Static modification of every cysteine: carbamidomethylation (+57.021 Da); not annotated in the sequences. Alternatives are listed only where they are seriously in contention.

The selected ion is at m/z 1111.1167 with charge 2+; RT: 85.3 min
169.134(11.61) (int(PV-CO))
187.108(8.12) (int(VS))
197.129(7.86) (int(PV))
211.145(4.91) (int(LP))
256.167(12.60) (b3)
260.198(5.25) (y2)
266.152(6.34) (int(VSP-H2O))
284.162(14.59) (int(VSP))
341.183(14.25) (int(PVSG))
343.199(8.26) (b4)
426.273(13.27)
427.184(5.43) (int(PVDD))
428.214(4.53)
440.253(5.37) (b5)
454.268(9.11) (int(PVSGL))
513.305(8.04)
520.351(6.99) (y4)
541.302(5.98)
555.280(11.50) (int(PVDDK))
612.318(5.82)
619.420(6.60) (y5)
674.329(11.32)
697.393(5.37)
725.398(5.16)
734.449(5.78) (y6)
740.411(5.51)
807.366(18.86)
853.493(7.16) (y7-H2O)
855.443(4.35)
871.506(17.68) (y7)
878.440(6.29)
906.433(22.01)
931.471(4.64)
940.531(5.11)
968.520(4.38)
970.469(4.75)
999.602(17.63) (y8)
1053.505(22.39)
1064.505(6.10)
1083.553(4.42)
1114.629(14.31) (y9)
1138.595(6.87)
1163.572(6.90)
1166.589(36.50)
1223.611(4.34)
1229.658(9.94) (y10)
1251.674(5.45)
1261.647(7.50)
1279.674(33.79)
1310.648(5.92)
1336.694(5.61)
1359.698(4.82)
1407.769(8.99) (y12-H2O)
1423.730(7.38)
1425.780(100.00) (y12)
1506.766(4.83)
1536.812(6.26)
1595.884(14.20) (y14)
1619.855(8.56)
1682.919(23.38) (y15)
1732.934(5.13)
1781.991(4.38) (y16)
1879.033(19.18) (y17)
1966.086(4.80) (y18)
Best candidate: GVVSPVSGLPVDDKHDVFLLK 99%
Mods: none | Chemical formula: C102H165N25O30 | Intensity explained: 55% | Cleavages seen: 14 of 20 | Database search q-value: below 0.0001 | Protein: Uncharacterized protein (g.18179, A0A1B6FYU9) | Neutral mass: 2220.219 Da

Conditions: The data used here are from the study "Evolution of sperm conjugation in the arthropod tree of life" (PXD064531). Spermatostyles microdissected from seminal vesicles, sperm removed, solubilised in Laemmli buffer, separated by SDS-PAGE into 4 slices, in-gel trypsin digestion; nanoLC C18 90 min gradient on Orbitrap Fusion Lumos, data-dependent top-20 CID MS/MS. The sample: organism: Cuerna striata; material: spermatostyles (pooled from several males); extract: SDS-PAGE gel slice, in-gel tryptic digest; fraction: gel slice 3. Protein cleavage by trypsin. The spectra were recorded on Orbitrap Fusion Lumos.